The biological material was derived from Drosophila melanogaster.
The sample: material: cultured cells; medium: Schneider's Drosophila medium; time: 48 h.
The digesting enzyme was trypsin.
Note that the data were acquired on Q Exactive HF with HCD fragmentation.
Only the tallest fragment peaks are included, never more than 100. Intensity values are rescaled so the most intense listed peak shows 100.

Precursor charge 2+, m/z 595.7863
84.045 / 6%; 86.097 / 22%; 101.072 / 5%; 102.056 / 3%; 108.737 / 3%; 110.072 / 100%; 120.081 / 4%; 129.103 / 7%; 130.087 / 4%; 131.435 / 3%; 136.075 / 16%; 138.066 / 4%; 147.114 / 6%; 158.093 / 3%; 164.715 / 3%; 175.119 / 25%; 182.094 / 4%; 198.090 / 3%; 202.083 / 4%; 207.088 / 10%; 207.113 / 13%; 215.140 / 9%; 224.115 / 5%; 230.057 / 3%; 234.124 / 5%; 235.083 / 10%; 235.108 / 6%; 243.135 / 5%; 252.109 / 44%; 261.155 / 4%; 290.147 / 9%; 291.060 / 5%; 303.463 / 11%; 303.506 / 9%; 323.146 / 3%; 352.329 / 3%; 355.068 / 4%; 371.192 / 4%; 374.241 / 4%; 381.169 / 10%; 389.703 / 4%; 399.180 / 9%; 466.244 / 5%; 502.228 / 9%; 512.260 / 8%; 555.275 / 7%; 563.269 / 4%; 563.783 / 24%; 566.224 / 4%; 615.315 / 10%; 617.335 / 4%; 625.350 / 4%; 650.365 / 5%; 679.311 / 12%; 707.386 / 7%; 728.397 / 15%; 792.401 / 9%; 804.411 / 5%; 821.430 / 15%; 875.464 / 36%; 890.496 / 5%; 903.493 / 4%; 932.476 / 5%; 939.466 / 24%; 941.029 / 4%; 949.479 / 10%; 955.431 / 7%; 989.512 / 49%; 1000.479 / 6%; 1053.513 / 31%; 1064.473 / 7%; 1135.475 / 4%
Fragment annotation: 110.072 is H immonium, 989.512 is y8-CH4SO, 252.109 is b2, 875.464 is y7-CH4SO, 1053.513 is y8, 175.119 is y1, 939.466 is y7, 86.097 is L/I immonium, 728.397 is y6-CH4SO, 679.311 is y5, 381.169 is b3-H2O, 615.315 is y5-CH4SO, 235.083 is b2-NH3, 502.228 is y4-CH4SO, 290.147 is y2, 792.401 is y6, 399.180 is b3, 512.260 is b4, 84.045 is E-H2O immonium, 224.115 is a2, 566.224 is y4, 625.350 is b5, 120.081 is F immonium, 102.056 is E immonium, 158.093 is y1-NH3
Candidate: HNFLLM[Oxidation]EDR, 0.99
Mods: oxidation on M6
Molecular formula: C51H79N15O16S
Backbone bonds with an ion: 7 of 8
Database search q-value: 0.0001
Protein match: Uridine 5'-monophosphate synthase (r-l, Q01637)
Location: 311-319